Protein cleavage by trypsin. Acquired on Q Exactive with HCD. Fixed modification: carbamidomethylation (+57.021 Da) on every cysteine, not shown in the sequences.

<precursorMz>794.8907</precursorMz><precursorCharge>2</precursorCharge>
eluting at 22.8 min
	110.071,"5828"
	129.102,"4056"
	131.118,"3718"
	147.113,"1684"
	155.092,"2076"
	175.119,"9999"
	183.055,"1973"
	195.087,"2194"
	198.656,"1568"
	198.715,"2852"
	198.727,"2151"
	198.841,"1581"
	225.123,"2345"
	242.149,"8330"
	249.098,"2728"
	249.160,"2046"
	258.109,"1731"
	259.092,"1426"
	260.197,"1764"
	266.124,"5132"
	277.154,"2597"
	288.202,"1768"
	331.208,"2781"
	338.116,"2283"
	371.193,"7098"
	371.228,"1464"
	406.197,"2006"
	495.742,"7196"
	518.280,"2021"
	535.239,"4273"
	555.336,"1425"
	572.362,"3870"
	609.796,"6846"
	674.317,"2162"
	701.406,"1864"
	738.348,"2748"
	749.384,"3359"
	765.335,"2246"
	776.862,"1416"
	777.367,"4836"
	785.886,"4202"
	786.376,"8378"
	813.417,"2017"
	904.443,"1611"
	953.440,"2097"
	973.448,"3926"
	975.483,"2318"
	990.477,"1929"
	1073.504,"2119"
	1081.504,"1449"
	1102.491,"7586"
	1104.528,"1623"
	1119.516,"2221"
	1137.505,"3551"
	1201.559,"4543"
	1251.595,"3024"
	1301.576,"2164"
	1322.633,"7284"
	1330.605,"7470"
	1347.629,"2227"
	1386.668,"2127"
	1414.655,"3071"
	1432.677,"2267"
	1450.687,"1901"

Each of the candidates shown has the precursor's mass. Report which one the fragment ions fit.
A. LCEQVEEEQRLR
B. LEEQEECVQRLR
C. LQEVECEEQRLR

(C)
Matched ions (b and y): 7 for A, 6 for B and 15 for C.

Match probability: 99%
Marked peaks:
175.119  y1
786.376  precursor-NH3++
242.149  b2
1102.491  y8-NH3
1330.605  y10-NH3
495.742  y7++
371.193  b3
609.796  y9++
1201.559  y9-NH3
785.886  precursor-H2O++
973.448  y7-NH3
572.362  y4
1414.655  b11
738.348  y11++
225.123  b2-NH3
1347.629  y10
1119.516  y8
1301.576  b10
674.317  y10++
1386.668  a11
813.417  y6-NH3
990.477  y7
701.406  y5
288.202  y2
258.109  int(QE)
259.092  int(EE)
555.336  y4-NH3
Further peaks fit a co-eluting peptide: HQAFEAELSANQSR/2 at m/z 794.38, with b2 266.124, y8 904.443, y9 975.483, y10 1104.528, y11 1251.595, y12 1322.633, y13 1450.687